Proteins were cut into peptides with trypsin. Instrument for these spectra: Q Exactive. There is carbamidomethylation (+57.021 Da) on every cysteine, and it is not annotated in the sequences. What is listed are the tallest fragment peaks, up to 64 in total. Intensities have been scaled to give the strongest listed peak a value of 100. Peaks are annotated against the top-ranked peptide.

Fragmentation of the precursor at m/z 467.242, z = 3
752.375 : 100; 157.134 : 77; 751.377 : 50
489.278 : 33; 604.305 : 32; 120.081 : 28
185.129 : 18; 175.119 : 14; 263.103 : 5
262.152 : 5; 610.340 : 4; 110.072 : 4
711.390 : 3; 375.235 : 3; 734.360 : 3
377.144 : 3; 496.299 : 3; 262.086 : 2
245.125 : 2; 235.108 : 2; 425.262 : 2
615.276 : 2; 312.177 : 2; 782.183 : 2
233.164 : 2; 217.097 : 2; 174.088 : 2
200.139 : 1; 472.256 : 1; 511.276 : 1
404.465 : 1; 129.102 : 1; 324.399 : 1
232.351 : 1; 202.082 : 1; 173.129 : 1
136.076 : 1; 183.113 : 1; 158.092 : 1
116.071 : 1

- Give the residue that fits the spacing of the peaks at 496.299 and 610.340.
  The residue matching the gap of 114.041 is asparagine (N), residue mass 114.043.

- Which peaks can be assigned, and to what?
  y1 at 175.119; y2 at 312.177; y3 at 425.262; y4 at 496.299; y5 at 610.340; y6 at 711.390; b2 at 202.082; y1-NH3 at 158.092; a2 at 174.088; imm H at 110.072

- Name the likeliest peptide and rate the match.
  NSLNM[+15.9949]LTNALHR
Est. probability: 99%
Competing matches: none close

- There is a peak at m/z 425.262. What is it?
  m/z 425.262, ion y3, the last 3 residues (LHR), charge 1+.

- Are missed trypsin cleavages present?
  No missed sites.

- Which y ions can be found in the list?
  y1, y2, y3, y4, y5 and y6.

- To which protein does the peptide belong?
  Dynein axonemal heavy chain 2 (kl-2, Q5LJP0), residues 865 to 876 (shared; other genes: 1).